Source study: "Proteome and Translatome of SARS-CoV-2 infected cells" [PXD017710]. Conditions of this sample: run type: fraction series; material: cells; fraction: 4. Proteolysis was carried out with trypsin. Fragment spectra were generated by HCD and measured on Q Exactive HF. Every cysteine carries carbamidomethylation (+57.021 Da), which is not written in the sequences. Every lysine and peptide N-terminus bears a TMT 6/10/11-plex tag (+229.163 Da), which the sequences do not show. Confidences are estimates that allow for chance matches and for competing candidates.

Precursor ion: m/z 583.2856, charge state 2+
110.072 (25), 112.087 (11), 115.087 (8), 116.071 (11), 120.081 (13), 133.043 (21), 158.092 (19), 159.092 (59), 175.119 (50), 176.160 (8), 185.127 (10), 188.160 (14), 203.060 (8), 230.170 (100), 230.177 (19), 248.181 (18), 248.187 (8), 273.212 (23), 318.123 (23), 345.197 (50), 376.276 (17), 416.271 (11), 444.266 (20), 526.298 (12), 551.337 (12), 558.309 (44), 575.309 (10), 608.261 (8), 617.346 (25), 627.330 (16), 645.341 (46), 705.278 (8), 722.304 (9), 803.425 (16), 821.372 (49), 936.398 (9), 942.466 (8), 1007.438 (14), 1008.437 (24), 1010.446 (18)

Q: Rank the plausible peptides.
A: DVNSWCR
How sure: 99%

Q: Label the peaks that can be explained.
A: 112.087 imm. R-NH3, 133.043 imm. C(cam), 158.092 y1-NH3, 159.092 imm. W, 175.119 y1, 230.170 cleaved tag, 318.123 y2-NH3, 345.197 b1, 416.271 a2, 444.266 b2, 558.309 b3, 608.261 y4, 617.346 a4, 627.330 b4-H2O, 645.341 b4, 705.278 y5-NH3, 722.304 y5, 821.372 y6

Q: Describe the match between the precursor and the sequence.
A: By calculation the m/z is 583.2847, which means an error of +1.5 ppm.

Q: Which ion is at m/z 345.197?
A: The signal at m/z 345.197 is annotated b1: the first residue (D), charge 1+.

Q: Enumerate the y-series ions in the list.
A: y1, y4, y5 and y6.